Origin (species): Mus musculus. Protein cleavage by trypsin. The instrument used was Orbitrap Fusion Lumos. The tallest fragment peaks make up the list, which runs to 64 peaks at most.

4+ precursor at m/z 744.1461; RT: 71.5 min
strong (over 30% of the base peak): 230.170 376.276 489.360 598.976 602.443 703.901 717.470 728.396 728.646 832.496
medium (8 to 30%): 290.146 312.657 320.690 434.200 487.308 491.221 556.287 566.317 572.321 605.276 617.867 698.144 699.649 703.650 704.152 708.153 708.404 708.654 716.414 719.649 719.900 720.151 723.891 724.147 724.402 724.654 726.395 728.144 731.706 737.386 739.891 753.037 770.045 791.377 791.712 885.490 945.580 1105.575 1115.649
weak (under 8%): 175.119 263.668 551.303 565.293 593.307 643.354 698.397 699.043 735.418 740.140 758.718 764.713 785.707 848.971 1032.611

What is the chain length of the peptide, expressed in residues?
Its length is 19 residues.

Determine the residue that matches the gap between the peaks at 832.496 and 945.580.
The observed gap, 113.084, agrees with the residue mass of leucine or isoleucine (L/I), 113.084.

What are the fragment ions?
tag ion 230.170; b3-H3PO4++ 263.668; b3++ 312.657; b4-H3PO4++ 320.690; y1 376.276; b5++ 434.200; y2 489.360; b6++ 491.221; b8-H3PO4++ 556.287; b11+++ 598.976; y3 602.443; b8++ 605.276; y4 717.470; precursor-H3PO4++++ 719.649; precursor-H3PO4++++ isotope 719.900; precursor-H3PO4++++ 2nd isotope 720.151; precursor-CH4SO++++ 728.144; precursor-CH4SO++++ isotope 728.396; precursor-CH4SO++++ 2nd isotope 728.646; precursor-NH3++++ 739.891; precursor-NH3++++ isotope 740.140; b15+++ 753.037; b16+++ 791.377; b16+++ isotope 791.712; y5 832.496; b11-H3PO4++ 848.971; y6 945.580; y7 1032.611; y8-CH4SO 1115.649

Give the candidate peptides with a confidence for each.
(+229.16)-ARS(+79.97)NENLDK(+229.16)IDM(+15.99)SLDDIIK(+229.16)
Probability correct: 99%
Alternative assignments: none in contention

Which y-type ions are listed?
y1, y2, y3, y4, y5, y6 and y7.